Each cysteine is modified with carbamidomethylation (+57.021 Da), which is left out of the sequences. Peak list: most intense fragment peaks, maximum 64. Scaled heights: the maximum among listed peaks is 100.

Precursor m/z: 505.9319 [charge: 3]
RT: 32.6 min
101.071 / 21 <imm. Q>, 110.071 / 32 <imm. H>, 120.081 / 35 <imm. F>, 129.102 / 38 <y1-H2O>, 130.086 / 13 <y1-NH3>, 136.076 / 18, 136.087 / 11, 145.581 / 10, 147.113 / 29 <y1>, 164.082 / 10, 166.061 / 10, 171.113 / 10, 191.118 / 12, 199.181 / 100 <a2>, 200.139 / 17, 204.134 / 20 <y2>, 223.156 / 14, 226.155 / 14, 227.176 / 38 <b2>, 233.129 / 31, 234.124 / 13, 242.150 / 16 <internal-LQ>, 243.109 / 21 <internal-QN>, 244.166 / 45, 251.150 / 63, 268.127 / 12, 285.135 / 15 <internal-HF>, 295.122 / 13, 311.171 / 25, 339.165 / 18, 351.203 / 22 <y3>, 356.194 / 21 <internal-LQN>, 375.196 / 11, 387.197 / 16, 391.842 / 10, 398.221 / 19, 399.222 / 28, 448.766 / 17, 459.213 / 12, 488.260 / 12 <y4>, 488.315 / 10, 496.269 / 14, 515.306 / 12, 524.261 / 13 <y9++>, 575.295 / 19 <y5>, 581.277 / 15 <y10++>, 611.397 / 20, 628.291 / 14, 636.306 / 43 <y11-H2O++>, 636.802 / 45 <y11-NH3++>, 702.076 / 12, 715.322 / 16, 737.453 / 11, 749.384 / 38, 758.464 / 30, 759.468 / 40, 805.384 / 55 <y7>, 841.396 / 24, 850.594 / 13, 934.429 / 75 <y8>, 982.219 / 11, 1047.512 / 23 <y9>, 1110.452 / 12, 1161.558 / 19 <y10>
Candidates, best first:
  LLQNIESE[Methyl]SHFGK, 85%
Modifications: methylation on E8
Matched intensity: 50%
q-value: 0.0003
From protein: Membrane protein insertase YidC (yidC, A0A2D3L8E2)
Taxon: Prevotella intermedia
Measured neutral mass: 1514.774 Da

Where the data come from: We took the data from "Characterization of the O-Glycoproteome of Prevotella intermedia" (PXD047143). The sample derives from Prevotella intermedia ATCC 25611 = DSM 20706. The sample: strain: ATCC 25611. Digestion: trypsin. Tandem mass spectra were obtained on Orbitrap Fusion Lumos.